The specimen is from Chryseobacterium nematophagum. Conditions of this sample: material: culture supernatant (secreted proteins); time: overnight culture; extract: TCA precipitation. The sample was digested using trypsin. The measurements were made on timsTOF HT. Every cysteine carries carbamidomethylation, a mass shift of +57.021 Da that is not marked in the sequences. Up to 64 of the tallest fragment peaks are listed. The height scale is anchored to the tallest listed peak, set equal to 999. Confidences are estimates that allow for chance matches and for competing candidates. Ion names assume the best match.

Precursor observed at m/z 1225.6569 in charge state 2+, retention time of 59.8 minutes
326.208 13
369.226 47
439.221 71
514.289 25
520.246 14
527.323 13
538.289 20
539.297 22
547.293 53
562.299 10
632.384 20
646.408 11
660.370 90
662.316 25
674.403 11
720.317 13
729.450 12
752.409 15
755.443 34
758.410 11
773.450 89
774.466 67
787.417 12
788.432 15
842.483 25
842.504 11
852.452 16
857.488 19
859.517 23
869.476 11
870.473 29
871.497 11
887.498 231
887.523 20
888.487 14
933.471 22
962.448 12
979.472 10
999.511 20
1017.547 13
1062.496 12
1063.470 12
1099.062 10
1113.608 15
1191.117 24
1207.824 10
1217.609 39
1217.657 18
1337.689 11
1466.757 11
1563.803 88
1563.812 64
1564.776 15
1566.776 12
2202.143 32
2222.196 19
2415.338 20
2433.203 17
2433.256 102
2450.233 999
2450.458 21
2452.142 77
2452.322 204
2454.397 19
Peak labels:
y3 +YEK	439.221
y4 +V	538.289
y7 +TNV	852.452
y8 +F	999.511
y11 +LPQ	1337.689
y12 +E	1466.757
y13 +P	1563.803
b5	547.293
b6 +L	660.370
b7 +L	773.450
b8 +N	887.498
b10 +PE	1113.608
b7-H2O	755.443
b8-H2O	869.476
b8-NH3	870.473
Sequence: VFTAQLLNPELPQFTNVVYEK
Estimated confidence: 99%
Monoisotopic mass: 2449.2893 Da
Mass error: +4.1 ppm
Explained intensity: 26%
Bonds covered: 10 of 20
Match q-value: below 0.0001
Residues whose order the peaks leave open: V1-Q5, L11-Q13, T15-V17, Y19-K21